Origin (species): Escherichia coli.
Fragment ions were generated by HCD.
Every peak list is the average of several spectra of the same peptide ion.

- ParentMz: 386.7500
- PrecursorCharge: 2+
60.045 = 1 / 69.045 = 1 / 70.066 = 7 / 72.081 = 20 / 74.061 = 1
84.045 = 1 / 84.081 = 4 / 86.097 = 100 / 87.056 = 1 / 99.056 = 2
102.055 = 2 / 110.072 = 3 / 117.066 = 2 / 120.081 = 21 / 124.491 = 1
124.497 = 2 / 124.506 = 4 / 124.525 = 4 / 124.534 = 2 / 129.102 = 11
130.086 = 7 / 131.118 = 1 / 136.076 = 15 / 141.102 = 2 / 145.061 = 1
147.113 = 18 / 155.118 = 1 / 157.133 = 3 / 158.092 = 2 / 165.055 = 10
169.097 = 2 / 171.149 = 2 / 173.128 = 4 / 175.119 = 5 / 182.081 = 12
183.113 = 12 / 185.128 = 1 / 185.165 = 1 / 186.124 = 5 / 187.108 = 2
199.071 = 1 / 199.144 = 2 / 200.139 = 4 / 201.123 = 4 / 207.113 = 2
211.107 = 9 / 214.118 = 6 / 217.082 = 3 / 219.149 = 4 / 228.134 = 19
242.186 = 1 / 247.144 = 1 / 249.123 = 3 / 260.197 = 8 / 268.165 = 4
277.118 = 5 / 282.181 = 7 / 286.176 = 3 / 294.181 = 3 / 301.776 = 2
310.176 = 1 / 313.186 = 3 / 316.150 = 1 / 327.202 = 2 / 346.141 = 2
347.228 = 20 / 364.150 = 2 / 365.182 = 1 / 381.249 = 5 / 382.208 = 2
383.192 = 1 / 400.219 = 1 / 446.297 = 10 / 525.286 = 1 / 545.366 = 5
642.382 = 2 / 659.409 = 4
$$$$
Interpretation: LNVVSLK
ID confidence: 99%
Chemical formula: C35H65N9O10 | Theoretical neutral mass: 771.4854 Da | Explained intensity: 66% | Cleavages seen: 6 of 6 | Source protein: Transcriptional regulatory protein GlrR (glrR, P0AFU4) | Protein positions: 297-303
Annotation: 60.05 -> S immonium; 72.08 -> V immonium; 84.08 -> K-NH3 immonium; 86.10 -> L/I immonium; 87.06 -> N immonium; 129.10 -> y1-H2O; 130.09 -> y1-NH3; 147.11 -> y1; 169.10 -> internal-VS-H2O; 171.15 -> internal-VV-CO; 173.13 -> internal-SL-CO; 183.11 -> internal-SL-H2O; 186.12 -> internal-NV-CO; 187.11 -> internal-VS; 199.14 -> internal-VV; 200.14 -> a2; 201.12 -> internal-SL; 211.11 -> b2-NH3; 214.12 -> internal-NV; 228.13 -> b2; 242.19 -> y2-H2O; 260.20 -> y2; 268.17 -> internal-VVS-H2O; 286.18 -> internal-VVS; 310.18 -> b3-NH3; 313.19 -> internal-NVV; 327.20 -> b3; 347.23 -> y3; 400.22 -> internal-NVVS; 446.30 -> y4; 545.37 -> y5; 642.38 -> y6-NH3; 659.41 -> y6